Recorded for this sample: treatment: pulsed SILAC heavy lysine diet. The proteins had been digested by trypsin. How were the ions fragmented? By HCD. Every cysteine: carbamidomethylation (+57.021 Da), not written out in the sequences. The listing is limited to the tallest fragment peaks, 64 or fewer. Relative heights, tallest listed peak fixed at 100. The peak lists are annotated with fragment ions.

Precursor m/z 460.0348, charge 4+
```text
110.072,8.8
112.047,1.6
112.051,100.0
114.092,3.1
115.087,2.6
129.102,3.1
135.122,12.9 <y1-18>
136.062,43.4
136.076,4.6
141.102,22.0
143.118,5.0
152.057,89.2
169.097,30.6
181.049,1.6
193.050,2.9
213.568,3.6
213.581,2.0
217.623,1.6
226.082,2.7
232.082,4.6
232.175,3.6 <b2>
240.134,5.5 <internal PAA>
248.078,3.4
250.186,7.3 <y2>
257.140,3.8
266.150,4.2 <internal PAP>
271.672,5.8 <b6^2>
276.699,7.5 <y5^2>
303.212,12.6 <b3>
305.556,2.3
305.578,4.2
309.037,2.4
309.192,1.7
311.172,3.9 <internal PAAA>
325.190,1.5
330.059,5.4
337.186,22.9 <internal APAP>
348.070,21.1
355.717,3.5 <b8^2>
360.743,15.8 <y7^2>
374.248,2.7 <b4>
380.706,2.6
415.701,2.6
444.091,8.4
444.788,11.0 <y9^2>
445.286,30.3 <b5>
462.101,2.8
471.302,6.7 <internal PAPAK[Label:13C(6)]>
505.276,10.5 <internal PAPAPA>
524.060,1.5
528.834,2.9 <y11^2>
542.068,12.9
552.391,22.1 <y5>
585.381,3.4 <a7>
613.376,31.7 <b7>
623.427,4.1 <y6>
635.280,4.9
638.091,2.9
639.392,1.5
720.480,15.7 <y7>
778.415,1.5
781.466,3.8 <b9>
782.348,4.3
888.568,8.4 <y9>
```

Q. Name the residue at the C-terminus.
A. K, lysine.

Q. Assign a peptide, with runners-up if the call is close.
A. K[Label:13C(6)]PAAAPAPAPAPAPAPAK[Label:13C(6)]PK[Label:13C(6)] (99%)

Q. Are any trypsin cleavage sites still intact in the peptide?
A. None.

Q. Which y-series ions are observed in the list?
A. y2, y5, y6, y7, y9 and y11.

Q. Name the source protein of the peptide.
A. Myosin light chain 1/3, skeletal muscle isoform (Myl1, P05977), residues 9 to 28.

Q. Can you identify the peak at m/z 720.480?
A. That's y7 at m/z 720.480, in other words the last 7 residues (PAPAKPK), charge 1+.